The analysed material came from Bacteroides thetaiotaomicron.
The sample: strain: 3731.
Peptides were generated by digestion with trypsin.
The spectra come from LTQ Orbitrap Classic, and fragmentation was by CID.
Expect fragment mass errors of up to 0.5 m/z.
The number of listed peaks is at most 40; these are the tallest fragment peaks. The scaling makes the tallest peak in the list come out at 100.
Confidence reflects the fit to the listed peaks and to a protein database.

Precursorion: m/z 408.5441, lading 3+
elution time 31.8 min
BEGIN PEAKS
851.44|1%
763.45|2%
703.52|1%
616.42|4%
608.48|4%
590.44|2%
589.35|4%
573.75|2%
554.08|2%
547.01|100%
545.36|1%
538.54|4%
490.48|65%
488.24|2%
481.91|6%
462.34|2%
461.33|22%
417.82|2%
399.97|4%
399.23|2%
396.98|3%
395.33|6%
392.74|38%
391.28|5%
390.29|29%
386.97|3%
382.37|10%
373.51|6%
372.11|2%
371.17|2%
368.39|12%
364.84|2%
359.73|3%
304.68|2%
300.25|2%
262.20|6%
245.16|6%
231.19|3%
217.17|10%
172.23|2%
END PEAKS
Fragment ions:
262.20  y2+ +SR
390.29  y3+ +Q
461.33  y4+ +A
231.19  y4++
608.48  y5+ +F
304.68  y5++
851.44  y7+ +DQ
490.48  y8++ +K
547.01  y9++ +L
616.42  b5+
763.45  b6+ +F
382.37  b6++
359.73  y6-H2O++
217.17  a2+
391.28  y3+ isotope
462.34  y4+ isotope
Sequences that fit:
1. MLKDQFAQSR, 99%
Formula: C52H86N16O16S
Calculated mass: 1222.6128 Da
Mass error: -1.9 ppm
Explained intensity: 70%